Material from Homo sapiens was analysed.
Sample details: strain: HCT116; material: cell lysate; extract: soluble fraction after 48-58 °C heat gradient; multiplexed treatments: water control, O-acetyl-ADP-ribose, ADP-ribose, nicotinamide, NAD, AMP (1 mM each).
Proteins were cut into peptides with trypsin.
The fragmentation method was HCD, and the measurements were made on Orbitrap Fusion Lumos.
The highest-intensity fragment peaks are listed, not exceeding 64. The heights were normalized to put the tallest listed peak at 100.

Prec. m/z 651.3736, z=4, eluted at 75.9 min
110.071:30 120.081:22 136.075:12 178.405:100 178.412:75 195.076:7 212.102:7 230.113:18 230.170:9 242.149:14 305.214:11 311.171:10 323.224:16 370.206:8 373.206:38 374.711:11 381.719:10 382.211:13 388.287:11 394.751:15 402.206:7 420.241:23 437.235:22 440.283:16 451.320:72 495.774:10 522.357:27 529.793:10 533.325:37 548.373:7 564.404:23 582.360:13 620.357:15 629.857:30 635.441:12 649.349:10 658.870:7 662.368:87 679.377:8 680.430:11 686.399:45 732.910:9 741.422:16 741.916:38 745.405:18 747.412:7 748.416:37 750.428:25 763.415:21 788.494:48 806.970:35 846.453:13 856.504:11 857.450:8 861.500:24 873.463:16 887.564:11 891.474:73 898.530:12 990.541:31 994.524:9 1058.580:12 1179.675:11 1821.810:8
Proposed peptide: (tmtpro)-DLETQVIQLNEQVHSLK(tmtpro)
Confidence: very strong
Other candidates: none close
Theoretical neutral mass: 2601.4623 Da
Matched intensity: 53%
Bonds covered: 13 of 16
Protein: Microtubule-associated protein RP/EB family member 2 (MAPRE2, Q15555)
Residues the ladder does not order: N10-Q12, H14-S15
Assignments: 451.320 -> y1, 564.404 -> y2, 788.494 -> y4, 394.751 -> y4 2+, 887.564 -> y5, 629.857 -> y8 2+, 686.399 -> y9 2+, 750.428 -> y10 2+, 806.970 -> y11 2+, 856.504 -> y12 2+, 420.241 -> b1, 533.325 -> b2, 662.368 -> b3, 763.415 -> b4, 891.474 -> b5, 990.541 -> b6, 741.422 -> y10-H2O 2+, 741.916 -> y10-NH3 2+, 745.405 -> b4-H2O, 873.463 -> b5-H2O, 212.102 -> int TQ-H2O, 230.113 -> int TQ, 242.149 -> int IQ, 110.071 -> H immonium, 305.214 -> cleaved tag